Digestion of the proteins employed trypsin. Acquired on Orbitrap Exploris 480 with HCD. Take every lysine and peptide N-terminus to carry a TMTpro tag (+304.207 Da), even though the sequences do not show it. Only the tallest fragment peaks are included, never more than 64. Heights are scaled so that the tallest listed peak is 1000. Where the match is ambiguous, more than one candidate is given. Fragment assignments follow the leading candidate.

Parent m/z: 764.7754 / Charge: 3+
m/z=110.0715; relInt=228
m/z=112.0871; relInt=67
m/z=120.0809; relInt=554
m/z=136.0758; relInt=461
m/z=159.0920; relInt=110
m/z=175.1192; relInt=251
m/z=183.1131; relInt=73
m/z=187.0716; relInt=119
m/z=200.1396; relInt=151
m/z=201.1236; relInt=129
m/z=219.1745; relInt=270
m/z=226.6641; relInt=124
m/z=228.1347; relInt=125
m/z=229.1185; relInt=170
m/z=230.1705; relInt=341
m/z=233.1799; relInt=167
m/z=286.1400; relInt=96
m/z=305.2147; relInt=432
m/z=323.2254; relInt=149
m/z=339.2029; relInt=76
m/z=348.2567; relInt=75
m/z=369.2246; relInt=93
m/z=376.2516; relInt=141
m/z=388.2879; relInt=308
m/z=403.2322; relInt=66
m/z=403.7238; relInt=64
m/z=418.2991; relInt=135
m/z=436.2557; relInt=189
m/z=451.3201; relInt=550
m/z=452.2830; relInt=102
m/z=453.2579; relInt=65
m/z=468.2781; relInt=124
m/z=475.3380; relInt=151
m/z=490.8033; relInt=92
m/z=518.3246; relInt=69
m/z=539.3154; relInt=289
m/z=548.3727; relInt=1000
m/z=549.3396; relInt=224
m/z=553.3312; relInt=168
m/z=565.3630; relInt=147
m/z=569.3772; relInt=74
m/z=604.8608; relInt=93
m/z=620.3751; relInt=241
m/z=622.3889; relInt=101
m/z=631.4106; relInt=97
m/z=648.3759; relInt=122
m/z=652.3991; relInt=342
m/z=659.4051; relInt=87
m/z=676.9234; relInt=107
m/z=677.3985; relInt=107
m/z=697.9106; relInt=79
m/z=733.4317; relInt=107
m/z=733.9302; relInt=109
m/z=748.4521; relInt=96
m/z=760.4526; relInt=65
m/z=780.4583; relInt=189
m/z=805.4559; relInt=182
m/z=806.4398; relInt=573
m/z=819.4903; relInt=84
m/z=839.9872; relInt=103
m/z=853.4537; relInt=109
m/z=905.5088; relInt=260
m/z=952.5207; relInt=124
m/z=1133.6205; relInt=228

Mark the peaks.
451.3201 = y1, 548.3727 = y2, 748.4521 = y4, 819.4903 = y5, 436.2557 = b1, 549.3396 = b2, 620.3751 = b3, 677.3985 = b4, 806.4398 = b5, 905.5088 = b6, 1133.6205 = b8, 659.4051 = y3-H2O, 286.1400 = int(GQ[+0.9840]V), 305.2147 = whole tag

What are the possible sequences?
1. MIAGQ[+0.9840]VLDINLAAEPK	almost certain, 98%